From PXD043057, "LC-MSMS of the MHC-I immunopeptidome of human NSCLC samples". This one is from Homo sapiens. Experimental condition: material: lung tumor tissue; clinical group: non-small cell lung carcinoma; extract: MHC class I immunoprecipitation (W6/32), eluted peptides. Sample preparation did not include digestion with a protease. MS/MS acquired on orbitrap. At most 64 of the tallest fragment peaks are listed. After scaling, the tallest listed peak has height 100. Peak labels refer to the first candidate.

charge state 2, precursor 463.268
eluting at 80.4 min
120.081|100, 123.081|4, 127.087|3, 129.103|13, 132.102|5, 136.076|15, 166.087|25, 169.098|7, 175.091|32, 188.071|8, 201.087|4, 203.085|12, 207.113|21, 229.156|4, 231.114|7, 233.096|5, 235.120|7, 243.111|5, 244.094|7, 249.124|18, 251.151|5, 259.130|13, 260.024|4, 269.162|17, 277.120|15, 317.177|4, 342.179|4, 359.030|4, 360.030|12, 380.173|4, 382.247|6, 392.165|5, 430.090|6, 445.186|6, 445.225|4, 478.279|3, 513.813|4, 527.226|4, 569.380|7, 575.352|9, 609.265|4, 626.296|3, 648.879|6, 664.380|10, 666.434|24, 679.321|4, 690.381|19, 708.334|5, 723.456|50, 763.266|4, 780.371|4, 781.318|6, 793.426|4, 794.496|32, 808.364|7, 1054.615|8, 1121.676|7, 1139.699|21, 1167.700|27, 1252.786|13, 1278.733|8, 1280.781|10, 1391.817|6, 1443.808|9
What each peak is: 132.102 y1, 175.091 a2, 203.085 b2, 229.156 y2, 569.380 y5, 666.434 y6, 723.456 y7, 794.496 y8
Suggested sequence: MAGPLRAPL
Conf.: near certain, 99%
Chemical formula: C41H72N12O10S
Theoretical neutral mass: 924.5215 Da
Matched intensity: 23%
Protein match: Cystatin-C (CST3, P01034)
Position in protein: 1-9
Neutral mass: 924.521 Da
Order taken from the database: L5-A7